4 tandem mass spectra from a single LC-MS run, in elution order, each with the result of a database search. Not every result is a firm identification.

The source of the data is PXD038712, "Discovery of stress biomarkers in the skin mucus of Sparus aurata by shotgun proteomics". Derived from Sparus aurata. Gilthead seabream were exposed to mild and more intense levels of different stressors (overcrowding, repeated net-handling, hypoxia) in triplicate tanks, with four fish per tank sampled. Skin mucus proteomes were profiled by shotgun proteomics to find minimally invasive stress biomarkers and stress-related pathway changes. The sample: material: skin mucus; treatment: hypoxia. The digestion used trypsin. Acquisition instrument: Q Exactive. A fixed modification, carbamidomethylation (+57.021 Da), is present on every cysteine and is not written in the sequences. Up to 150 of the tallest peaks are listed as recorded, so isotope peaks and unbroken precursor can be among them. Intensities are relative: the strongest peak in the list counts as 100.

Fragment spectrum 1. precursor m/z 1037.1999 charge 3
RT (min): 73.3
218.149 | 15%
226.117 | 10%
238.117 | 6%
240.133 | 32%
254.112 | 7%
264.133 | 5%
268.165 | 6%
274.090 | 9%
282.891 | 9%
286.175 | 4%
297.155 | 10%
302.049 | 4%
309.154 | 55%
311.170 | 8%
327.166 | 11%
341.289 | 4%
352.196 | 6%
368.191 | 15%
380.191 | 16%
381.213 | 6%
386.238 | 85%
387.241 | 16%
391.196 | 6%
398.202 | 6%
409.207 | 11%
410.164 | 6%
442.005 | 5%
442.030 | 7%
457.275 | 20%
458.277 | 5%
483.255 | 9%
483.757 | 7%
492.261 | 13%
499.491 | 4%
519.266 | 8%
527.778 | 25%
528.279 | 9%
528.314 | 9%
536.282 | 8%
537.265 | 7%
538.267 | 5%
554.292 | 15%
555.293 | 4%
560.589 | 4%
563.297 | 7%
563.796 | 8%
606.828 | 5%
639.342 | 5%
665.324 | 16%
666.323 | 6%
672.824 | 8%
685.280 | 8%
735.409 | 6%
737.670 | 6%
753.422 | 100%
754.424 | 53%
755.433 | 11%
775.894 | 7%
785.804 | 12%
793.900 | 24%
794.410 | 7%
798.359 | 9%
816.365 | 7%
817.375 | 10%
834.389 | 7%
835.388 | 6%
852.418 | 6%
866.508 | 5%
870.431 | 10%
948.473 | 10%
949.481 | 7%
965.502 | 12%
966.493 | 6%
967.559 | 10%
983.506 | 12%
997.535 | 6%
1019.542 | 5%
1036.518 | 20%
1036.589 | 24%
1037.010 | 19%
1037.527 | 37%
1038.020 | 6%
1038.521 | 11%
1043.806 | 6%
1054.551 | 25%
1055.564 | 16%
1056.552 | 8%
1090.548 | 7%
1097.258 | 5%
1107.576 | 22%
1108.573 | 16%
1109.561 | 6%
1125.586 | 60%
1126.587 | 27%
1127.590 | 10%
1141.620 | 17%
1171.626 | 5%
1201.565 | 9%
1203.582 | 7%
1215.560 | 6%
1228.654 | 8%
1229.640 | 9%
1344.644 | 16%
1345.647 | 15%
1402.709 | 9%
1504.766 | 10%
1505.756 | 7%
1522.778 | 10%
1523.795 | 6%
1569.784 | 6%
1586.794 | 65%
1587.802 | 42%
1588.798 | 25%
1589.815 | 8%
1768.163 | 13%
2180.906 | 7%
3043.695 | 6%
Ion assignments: 218.149 is y2 +AK, 386.238 is y4 +PA, 457.275 is y5 +A, 528.314 is y6 +A, 753.422 is y8 +PQ, 866.508 is y9 +L, 967.559 is y10 +T, 1141.620 is y12 +SS, 1228.654 is y13 +S, 1402.709 is y15 +SS, 1586.794 is y17 +PS, 793.900 is y17(2+), 226.117 is b2 +QP, 327.166 is b3 +T, 554.292 is b5 +VQ, 870.431 is b8 +QST, 983.506 is b9 +L, 1054.551 is b10 +A, 1125.586 is b11 +A, 1522.778 is b16, 639.342 is y7-17, 1569.784 is y17-17, 309.154 is b3-18, 409.207 is b4-17, 536.282 is b5-18, 537.265 is b5-17, 665.324 is b6-17, 852.418 is b8-18, 965.502 is b9-18, 966.493 is b9-17, 1107.576 is b11-18, 1504.766 is b16-18, 240.133 is internal AAP, 268.165 is internal TLA-18, 286.175 is internal TLA, 297.155 is internal PQA, 311.170 is internal AAPA, 368.191 is internal PQAA, 398.202 is internal PAASA, 387.241 is y4+i, 458.277 is y5+i, 538.267 is b5-17+i, 555.293 is b5+i, 666.323 is b6-17+i, 754.424 is y8+i, 755.433 is y8+2i, 1108.573 is b11-18+i, 1126.587 is b11+i, 1127.590 is b11+2i, 1587.802 is y17+i, 1588.798 is y17+2i, 1589.815 is y17+3i
Candidates, best first:
  QPTVQQSTLAAPAASAPSSSSSSTLPQAAPAAK with an M+1 precursor - firm

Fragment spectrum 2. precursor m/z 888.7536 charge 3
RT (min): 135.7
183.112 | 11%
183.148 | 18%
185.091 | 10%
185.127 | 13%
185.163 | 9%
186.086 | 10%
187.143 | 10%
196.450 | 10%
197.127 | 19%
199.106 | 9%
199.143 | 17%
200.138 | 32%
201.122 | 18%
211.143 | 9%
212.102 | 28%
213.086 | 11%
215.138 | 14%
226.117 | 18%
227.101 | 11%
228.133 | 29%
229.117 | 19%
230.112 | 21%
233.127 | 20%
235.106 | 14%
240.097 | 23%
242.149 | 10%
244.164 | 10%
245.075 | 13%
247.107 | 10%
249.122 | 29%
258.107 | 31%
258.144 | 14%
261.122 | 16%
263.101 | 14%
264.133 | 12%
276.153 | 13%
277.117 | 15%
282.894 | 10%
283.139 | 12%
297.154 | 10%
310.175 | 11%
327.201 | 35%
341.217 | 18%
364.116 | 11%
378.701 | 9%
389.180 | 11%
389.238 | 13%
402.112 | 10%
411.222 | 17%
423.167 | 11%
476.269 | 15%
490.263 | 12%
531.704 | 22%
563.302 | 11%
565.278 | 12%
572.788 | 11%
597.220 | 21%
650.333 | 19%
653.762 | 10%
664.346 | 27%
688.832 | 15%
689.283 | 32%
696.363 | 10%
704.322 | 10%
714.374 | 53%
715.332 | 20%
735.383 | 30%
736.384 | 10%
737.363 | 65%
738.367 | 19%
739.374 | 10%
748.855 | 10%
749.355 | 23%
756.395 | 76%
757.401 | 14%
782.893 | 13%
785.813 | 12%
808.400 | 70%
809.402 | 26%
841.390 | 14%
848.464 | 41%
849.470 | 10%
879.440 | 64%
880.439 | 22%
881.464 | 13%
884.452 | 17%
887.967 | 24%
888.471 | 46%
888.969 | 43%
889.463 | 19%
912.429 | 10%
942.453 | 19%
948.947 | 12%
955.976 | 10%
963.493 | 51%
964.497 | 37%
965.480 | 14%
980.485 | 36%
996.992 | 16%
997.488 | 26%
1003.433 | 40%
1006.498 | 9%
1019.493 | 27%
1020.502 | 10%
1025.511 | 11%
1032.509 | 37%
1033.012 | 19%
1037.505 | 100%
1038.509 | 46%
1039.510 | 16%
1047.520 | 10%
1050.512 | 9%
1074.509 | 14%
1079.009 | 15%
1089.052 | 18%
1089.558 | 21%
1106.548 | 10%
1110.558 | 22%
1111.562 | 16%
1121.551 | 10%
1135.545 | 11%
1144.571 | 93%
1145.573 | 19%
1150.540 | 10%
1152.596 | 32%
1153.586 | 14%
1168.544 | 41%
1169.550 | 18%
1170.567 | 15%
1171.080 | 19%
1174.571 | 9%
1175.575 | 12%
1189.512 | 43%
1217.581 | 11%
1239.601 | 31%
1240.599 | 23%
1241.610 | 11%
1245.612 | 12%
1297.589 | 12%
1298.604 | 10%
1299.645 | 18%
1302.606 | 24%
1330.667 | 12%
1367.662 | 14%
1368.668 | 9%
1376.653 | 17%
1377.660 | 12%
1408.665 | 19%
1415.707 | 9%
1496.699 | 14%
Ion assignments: 276.153 is y2 +EK, 389.238 is y3 +L, 476.269 is y4 +S, 563.302 is y5 +S, 650.333 is y6 +S, 737.363 is y7 +S, 808.400 is y8 +A, 879.440 is y9 +A, 980.485 is y10 +T, 1037.505 is y11 +G, 1168.544 is y12 +M, 1297.589 is y13 +E, 565.278 is b4, 283.139 is b4(2+), 664.346 is b5 +V, 735.383 is b6 +A, 848.464 is b7 +L, 963.493 is b8 +D, 1110.558 is b9 +F, 1239.601 is b10 +E, 1367.662 is b11 +Q, 1496.699 is b12 +E, 748.855 is b12(2+), 258.144 is y2-18, 1019.493 is y11-18, 1150.540 is y12-18, 704.322 is y14-18(2+), 212.102 is internal GTA-18, 230.112 is internal GTA, 423.167 is internal CYV, 736.384 is b6+i, 738.367 is y7+i, 739.374 is y7+2i, 809.402 is y8+i, 849.470 is b7+i, 880.439 is y9+i, 964.497 is b8+i, 1020.502 is y11-18+i, 1038.509 is y11+i, 1039.510 is y11+2i, 1111.562 is b9+i, 1169.550 is y12+i, 1240.599 is b10+i, 1241.610 is b10+2i, 1368.668 is b11+i
Candidates, best first:
  KLCYVALDFEQEMGTAASSSSLEK - firm

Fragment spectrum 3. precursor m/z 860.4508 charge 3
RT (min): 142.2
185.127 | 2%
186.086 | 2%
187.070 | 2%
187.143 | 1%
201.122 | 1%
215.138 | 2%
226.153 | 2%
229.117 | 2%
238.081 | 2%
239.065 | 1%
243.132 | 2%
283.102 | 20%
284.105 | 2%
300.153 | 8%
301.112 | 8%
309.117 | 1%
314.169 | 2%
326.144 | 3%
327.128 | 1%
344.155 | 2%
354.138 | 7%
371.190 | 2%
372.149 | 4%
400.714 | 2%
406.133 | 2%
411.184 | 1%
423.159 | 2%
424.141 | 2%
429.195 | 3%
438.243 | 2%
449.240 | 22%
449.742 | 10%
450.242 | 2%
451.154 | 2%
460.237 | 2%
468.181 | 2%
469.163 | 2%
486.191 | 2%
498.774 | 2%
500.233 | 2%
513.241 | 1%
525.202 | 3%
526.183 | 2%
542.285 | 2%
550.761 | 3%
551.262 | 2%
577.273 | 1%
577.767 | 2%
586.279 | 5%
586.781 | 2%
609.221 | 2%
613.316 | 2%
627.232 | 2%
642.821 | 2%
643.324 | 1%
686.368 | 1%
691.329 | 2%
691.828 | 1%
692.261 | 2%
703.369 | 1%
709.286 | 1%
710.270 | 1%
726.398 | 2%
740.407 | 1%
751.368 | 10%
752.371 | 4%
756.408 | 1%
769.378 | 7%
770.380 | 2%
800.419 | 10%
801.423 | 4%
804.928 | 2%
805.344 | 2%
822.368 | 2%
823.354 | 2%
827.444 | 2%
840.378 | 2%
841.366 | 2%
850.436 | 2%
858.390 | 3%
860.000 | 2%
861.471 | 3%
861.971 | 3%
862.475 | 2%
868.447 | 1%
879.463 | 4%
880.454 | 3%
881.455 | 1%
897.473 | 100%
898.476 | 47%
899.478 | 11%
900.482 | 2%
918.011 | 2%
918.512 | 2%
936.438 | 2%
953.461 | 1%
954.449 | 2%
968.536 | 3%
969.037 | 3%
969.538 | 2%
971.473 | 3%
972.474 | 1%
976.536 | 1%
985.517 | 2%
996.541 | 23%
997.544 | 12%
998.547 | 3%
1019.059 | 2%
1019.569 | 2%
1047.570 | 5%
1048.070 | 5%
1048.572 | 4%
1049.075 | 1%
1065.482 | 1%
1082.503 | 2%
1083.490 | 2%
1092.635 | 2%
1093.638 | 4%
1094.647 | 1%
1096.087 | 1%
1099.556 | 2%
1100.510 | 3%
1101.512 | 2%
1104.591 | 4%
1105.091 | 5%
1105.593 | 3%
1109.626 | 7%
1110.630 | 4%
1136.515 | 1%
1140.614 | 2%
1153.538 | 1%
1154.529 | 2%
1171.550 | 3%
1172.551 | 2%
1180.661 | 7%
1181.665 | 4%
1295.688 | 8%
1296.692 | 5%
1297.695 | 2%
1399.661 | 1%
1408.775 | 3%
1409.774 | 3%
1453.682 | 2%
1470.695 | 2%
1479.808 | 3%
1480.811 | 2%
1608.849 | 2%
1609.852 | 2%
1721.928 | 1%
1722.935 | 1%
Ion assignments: 460.237 is y4, 703.369 is y6 +SR, 800.419 is y7 +P, 400.714 is y7(2+), 897.473 is y8 +P, 449.240 is y8(2+), 996.541 is y9 +V, 498.774 is y9(2+), 1109.626 is y10 +I, 1180.661 is y11 +A, 1295.688 is y12 +D, 1408.775 is y13 +L, 1479.808 is y14 +A, 740.407 is y14(2+), 1608.849 is y15 +E, 804.928 is y15(2+), 1721.928 is y16 +L, 918.011 is y17(2+) +L, 968.536 is y18(2+) +T, 1019.059 is y19(2+) +T, 1047.570 is y20(2+) +G, 1104.591 is y21(2+) +N, 187.070 is b2 +EG, 301.112 is b3 +N, 372.149 is b4 +A, 486.191 is b5 +N, 858.390 is b9, 971.473 is b10 +L, 1100.510 is b11 +E, 1171.550 is b12 +A, 1399.661 is b14 +LD, 1470.695 is b15 +A, 879.463 is y8-18, 880.454 is y8-17, 1096.087 is y21-17(2+), 283.102 is b3-18, 354.138 is b4-18, 468.181 is b5-18, 469.163 is b5-17, 525.202 is b6-18, 526.183 is b6-17, 627.232 is b7-17, 840.378 is b9-18, 841.366 is b9-17, 953.461 is b10-18, 954.449 is b10-17, 1082.503 is b11-18, 1083.490 is b11-17, 1153.538 is b12-18, 1154.529 is b12-17, 1453.682 is b15-17, 344.155 is a4, 185.127 is internal AL, 186.086 is internal NA, 187.143 is internal TL-28, 201.122 is internal LD-28, 215.138 is internal TL, 229.117 is internal LD, 243.132 is internal LE, 300.153 is internal ALD, 314.169 is internal LEA, 371.190 is internal ALDA, 429.195 is internal EALD, 438.243 is internal PPSR, 284.105 is b3-18+i, 449.742 is y8(2+)+i, 450.242 is y8(2+)+2i, 801.423 is y7+i, 881.455 is y8-17+i, 898.476 is y8+i, 899.478 is y8+2i, 900.482 is y8+3i, 918.512 is y17(2+)+i, 969.037 is y18(2+)+i, 969.538 is y18(2+)+2i, 972.474 is b10+i, 997.544 is y9+i, 998.547 is y9+2i, 1019.569 is y19(2+)+i, 1048.070 is y20(2+)+i, 1048.572 is y20(2+)+2i, 1049.075 is y20(2+)+3i, 1101.512 is b11+i, 1105.091 is y21(2+)+i, 1105.593 is y21(2+)+2i, 1110.630 is y10+i, 1172.551 is b12+i, 1181.665 is y11+i, 1296.692 is y12+i, 1297.695 is y12+2i, 1409.774 is y13+i, 1480.811 is y14+i, 1609.852 is y15+i, 1722.935 is y16+i
Candidates, best first:
  EGNANGTTLLEALDAIVPPSRPTDK - firm

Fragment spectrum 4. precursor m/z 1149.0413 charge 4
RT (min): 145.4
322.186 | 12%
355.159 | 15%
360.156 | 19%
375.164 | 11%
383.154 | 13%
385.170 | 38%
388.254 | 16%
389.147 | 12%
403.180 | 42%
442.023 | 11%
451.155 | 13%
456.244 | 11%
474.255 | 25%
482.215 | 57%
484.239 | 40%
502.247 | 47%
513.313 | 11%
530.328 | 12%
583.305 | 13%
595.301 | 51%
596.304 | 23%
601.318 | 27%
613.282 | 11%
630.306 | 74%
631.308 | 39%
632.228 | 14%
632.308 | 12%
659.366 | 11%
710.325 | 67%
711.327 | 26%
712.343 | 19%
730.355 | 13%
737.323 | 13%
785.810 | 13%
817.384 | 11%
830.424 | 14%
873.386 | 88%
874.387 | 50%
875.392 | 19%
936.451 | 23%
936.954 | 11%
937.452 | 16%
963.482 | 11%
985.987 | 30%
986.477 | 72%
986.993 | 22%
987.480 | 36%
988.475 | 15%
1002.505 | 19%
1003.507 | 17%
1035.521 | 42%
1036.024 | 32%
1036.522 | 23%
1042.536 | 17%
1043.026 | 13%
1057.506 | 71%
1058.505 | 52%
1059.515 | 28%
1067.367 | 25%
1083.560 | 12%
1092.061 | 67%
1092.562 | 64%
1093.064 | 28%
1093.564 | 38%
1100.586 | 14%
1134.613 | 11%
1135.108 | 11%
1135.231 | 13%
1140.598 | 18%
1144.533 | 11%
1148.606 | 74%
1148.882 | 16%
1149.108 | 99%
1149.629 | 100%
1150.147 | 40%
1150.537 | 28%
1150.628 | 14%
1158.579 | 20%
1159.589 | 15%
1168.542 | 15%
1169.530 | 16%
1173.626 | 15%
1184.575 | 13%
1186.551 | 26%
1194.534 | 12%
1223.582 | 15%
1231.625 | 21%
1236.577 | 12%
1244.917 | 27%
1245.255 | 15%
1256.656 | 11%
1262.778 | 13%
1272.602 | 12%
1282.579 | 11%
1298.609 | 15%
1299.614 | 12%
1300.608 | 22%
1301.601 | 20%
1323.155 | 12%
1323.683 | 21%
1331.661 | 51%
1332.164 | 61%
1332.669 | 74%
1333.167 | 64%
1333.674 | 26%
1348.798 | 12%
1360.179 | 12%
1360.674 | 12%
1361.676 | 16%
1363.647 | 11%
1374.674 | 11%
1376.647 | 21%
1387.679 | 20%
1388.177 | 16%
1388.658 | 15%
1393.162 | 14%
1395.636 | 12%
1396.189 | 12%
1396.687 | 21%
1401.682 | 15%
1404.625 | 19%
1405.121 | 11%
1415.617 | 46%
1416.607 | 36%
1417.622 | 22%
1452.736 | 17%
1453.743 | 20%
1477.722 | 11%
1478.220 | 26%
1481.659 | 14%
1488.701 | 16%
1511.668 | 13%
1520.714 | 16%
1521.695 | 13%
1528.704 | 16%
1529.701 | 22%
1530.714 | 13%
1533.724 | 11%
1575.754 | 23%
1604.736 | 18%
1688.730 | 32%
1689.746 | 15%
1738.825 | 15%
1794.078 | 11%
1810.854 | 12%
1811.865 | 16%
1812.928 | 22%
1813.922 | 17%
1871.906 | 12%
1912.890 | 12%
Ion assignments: 322.186 is y2 +FR, 482.215 is y3 +C, 595.301 is y4 +I, 710.325 is y5 +D, 873.386 is y6 +Y, 986.477 is y7 +L, 1057.506 is y8 +A, 1186.551 is y9 +E, 1415.617 is y11 +DN, 1528.704 is y12 +I, 1688.730 is y13 +C, 403.180 is b4, 502.247 is b5 +V, 601.318 is b6 +V, 730.355 is b7 +E, 1168.542 is y9-18, 1169.530 is y9-17, 1282.579 is y10-18, 1511.668 is y12-17, 385.170 is b4-18, 484.239 is b5-18, 583.305 is b6-18, 712.343 is b7-18, 474.255 is a5, 375.164 is internal PYN, 389.147 is internal CID, 596.304 is y4+i, 711.327 is y5+i, 874.387 is y6+i, 875.392 is y6+2i, 987.480 is y7+i, 1058.505 is y8+i, 1059.515 is y8+2i, 1529.701 is y12+i, 1530.714 is y12+2i, 1689.746 is y13+i
Candidates, best first:
  VSDTVVEPYNATLSVHQLLENTDETFCIDNEALYDICFR with an M+2 precursor - fair